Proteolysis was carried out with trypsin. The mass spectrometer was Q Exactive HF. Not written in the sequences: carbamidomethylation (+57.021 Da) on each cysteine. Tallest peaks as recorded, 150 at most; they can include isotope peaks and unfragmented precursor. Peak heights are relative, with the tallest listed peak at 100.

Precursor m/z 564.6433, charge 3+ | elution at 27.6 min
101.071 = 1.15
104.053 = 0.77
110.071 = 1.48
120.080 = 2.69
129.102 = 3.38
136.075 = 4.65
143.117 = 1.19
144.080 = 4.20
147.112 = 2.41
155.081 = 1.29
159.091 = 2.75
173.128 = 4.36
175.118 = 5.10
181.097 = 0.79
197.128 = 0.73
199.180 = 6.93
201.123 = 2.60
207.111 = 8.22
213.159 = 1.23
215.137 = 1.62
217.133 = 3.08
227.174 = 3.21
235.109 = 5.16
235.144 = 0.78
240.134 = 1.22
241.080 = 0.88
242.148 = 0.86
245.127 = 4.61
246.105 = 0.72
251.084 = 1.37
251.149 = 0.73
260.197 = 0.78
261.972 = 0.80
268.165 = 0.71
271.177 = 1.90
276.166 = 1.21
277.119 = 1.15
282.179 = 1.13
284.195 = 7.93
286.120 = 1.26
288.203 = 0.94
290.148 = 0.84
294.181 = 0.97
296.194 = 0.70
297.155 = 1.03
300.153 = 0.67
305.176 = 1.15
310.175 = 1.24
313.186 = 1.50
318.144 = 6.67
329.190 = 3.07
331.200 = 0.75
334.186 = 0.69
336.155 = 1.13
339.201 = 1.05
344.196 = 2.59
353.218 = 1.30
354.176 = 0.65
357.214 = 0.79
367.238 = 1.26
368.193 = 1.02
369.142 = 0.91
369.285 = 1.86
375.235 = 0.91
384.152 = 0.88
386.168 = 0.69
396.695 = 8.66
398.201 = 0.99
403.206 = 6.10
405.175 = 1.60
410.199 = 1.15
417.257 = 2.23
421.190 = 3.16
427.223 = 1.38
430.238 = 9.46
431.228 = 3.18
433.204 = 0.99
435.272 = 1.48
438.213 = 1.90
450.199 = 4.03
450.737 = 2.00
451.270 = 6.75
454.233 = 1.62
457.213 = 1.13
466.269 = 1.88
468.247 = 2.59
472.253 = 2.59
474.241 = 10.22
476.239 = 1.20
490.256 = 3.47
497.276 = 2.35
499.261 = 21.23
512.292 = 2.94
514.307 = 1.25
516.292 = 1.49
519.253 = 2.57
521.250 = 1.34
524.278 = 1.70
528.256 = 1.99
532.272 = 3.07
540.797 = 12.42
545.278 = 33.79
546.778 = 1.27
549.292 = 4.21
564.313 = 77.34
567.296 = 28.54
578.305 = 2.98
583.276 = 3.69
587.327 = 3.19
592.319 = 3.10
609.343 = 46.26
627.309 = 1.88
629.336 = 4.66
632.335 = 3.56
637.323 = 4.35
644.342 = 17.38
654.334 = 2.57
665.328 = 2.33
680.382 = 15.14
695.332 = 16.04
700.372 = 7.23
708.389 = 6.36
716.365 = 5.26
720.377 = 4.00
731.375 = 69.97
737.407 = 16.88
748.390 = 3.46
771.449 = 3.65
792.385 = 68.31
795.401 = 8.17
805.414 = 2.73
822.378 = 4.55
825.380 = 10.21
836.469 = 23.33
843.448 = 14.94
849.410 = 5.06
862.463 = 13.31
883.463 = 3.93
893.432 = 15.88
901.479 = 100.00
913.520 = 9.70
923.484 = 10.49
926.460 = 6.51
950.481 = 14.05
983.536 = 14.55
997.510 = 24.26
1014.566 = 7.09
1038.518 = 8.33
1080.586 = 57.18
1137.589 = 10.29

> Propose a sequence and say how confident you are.
#1 LAQEGLPFVQPHVTR (99%)

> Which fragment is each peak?
175.118: y1, 276.166: y2, 375.235: y3, 512.292: y4, 609.343: y5, 305.176: y5++, 737.407: y6, 836.469: y7, 983.536: y8, 1080.586: y9, 540.797: y9++, 313.186: b3, 592.319: y5-NH3, 720.377: y6-NH3, 700.372: b13-NH3++, 268.165: internal-GLP, 300.153: internal-EGL, 334.186: internal-PHV, 344.196: internal-PFV, 472.253: internal-PFVQ, 101.071: immonium Q, 110.071: immonium H, 120.080: immonium F

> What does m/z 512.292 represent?
At m/z 512.292 the ion is y4, which denotes the last 4 residues (HVTR), charge 1+.

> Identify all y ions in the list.
y1, y2, y3, y4, y5, y6, y7, y8 and y9.

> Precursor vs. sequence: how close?
Theory gives m/z 564.6458; the error is then -4.4 ppm.